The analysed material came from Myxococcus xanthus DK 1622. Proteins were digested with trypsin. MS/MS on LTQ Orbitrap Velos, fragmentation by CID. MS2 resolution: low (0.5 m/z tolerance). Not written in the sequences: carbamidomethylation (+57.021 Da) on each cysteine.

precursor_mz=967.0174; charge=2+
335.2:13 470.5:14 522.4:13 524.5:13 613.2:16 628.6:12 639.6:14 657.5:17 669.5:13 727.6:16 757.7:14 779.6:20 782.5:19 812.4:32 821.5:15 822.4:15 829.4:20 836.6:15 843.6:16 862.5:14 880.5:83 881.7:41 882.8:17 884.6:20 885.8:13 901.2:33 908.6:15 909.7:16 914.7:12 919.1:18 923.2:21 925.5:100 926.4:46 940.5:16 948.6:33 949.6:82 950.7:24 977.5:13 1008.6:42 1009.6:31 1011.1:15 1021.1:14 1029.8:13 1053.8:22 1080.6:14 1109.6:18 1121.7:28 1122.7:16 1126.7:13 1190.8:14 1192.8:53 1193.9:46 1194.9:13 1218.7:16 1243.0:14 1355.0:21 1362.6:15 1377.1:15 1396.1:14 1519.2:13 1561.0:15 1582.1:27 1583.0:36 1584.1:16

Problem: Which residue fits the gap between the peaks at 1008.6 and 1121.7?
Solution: Observed 113.1, residue mass 113.1, matched to leucine or isoleucine (L/I).

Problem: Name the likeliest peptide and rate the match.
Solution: VDGQDLLALKPGFNIWF, 0.99

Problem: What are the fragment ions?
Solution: 628.6: b(6)+, 812.4: b(8)+, 862.5: y(7)-H2O+, 880.5: y(7)+, 881.7: y(7)+ 13C, 908.6: b(9)-NH3+ or y(16)-H2O++, 925.5: b(9)+, 926.4: b(9)+ 13C, 1008.6: y(8)+, 1009.6: y(8)+ 13C, 1053.8: b(10)+, 1121.7: y(9)+, 1122.7: y(9)+ 13C, 1190.8: b(12)-NH3+, 1192.8: y(10)+, 1193.9: y(10)+ 13C, 1582.1: b(15)+

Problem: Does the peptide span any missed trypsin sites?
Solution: No.

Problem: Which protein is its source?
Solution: Porin (MXAN_5855, Q1D031), residues 333 to 349.

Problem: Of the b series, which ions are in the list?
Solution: b6, b8, b9, b10 and b15.

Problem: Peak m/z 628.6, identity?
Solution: The ion b(6)+ accounts for m/z 628.6: the first 6 residues (VDGQDL), charge 1+.